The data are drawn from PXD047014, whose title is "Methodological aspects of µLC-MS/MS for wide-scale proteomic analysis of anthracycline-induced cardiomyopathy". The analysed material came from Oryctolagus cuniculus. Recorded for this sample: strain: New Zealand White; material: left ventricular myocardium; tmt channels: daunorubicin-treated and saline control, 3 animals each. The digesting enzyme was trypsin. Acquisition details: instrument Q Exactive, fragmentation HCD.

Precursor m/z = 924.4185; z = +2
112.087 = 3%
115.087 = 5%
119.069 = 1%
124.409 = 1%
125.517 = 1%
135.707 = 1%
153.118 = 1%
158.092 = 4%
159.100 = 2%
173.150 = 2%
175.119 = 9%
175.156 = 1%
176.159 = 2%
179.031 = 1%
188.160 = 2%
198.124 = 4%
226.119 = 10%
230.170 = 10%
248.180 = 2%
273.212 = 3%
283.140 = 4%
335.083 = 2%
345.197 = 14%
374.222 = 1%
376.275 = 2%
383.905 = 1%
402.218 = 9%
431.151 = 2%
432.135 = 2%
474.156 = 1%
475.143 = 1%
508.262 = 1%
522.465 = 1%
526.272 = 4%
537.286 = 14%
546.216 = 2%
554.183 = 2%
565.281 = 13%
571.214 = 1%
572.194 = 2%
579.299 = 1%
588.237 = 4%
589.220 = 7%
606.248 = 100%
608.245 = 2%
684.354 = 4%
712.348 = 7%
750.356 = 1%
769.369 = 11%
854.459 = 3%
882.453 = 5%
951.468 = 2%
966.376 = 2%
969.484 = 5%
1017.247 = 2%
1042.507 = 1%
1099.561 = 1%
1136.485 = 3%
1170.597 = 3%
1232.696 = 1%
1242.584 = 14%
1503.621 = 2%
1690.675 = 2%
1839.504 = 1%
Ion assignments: 606.248 = y5, 537.286 = a3, 1242.584 = b10, 345.197 = b1, 565.281 = b3, 769.369 = b5, 230.170 = cleaved tag, 226.119 = int PQ, 175.119 = y1, 402.218 = b2, 589.220 = y5-NH3, 712.348 = b4, 882.453 = b6, 969.484 = b7, 684.354 = a4, 283.140 = int PQG, 158.092 = y1-NH3, 198.124 = int PQ-CO, 854.459 = a6, 112.087 = R-NH3 immonium, 1136.485 = y11, 966.376 = y9, 1503.621 = y14, 432.135 = int PQGC(+45.99), 335.083 = int QGC(+45.99), 951.468 = b7-H2O, 374.222 = a2
Peptide: (+229.16)-DGYFGLSASDPQGC(+45.99)R
Chance of being right: 99%
Mods: a TMT 6/10/11-plex tag on the N-terminus and methylthio (MMTS) blocking on C14
Chemical formula: C75[13C]4H119N20[15N]O26S2
Share of listed intensity explained: 80%
Protein: Laminin subunit beta 2 (LAMB2, G1SN83)
Location: 457-471
Taxon: Oryctolagus cuniculus
Observed mass: 1846.822 Da
Order taken from the database: A8-D10, P11-C14